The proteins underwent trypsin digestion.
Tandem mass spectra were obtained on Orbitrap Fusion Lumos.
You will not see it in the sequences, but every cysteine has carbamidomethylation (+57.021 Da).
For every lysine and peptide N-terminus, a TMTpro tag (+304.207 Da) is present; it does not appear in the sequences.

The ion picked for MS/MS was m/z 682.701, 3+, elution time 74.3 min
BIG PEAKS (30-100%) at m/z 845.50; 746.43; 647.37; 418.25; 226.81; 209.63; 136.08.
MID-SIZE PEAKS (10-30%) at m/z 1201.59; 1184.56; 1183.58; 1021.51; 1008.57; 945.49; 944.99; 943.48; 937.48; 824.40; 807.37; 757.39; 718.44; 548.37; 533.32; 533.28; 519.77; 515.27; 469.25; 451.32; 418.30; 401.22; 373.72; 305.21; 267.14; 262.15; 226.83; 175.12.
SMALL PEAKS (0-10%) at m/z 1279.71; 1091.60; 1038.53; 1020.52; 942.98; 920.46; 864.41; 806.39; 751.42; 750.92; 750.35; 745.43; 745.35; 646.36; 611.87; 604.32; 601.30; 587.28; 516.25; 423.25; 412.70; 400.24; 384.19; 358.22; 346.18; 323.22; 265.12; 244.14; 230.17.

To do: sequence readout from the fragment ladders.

The precursor ion at m/z 682.701 carries charge 3+, so its neutral mass is 2045.081 Da.

Reading the y ions from the C-terminus, with water plus a proton (19.018) as the start:
y1 175.12: +156.10 = R
y3 418.25: +243.13 = a gap that fits R + S (order open)
y4 533.28: +115.03 = a mass that would fit D
y5 604.32: +71.04 = A
y7 824.40: +220.08 = a gap that fits G + Y (order open)
y8 937.48: +113.08 = L/I
y9 1038.53: +101.05 = T
y10 1201.59: +163.06 = Y
Beyond the last y ion, up to the whole peptide (MH+): 844.50 = a stretch of undetermined residues

b series from the N-terminal end, starting value H+ (1.007):
b1 418.30: +417.29 = L/I with the terminal +304.21
b2 533.32: +115.02 = D
b3 647.37: +114.05 = N
b4 746.43: +99.06 = V
b5 845.50: +99.07 = V
b6 1008.57: +163.07 = Y
b ion 1279.71: +271.14 = a gap that fits D + R (order open)

Joining the ladders at b 1279.71 and y 824.40: 57.01 = G
Joining the ladders at b 1279.71 and y 604.32: 163.07 = Y

Putting the steps together: LDNVVYTLGYA[gap 115.03][gap 243.13]R. This is not a full sequence. Any L could be I.

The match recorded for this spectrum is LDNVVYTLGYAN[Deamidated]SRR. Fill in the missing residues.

- N[Deamidated]: calculated 115.027, observed 115.03
- SR: calculated 243.133, observed 243.13
Total: 2045.087 Da calculated, 2045.081 Da from the precursor.

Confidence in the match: 0.99
Annotation: b4 at 746.43, b3 at 647.37, b5 at 845.50, y3++ at 209.63, y3 at 418.25, immonium Y at 136.08, y1 at 175.12, b2 at 533.32, y7 at 824.40, y4++ at 267.14, y7-NH3 at 807.37, y8 at 937.48, y13++ at 757.39, a4 at 718.44, y10 at 1201.59, b6 at 1008.57, y10-NH3 at 1184.56, b1 at 418.30, y3-NH3 at 401.22, whole tag at 305.21, y9-NH3 at 1021.51, y4 at 533.28, y8++ at 469.25, y9++ at 519.77, y4-H2O at 515.27, y10-H2O at 1183.58, y7-H2O at 806.39, y10++ at 601.30, y9 at 1038.53, y7++ at 412.70, y9-H2O at 1020.52, y8-NH3 at 920.46, b7-H2O at 1091.60, int SR at 244.14, y4-NH3 at 516.25, y3-H2O at 400.24, y5 at 604.32, int YT at 265.12, b9 at 1279.71, y6-NH3 at 750.35, y6++ at 384.19, y5-NH3 at 587.28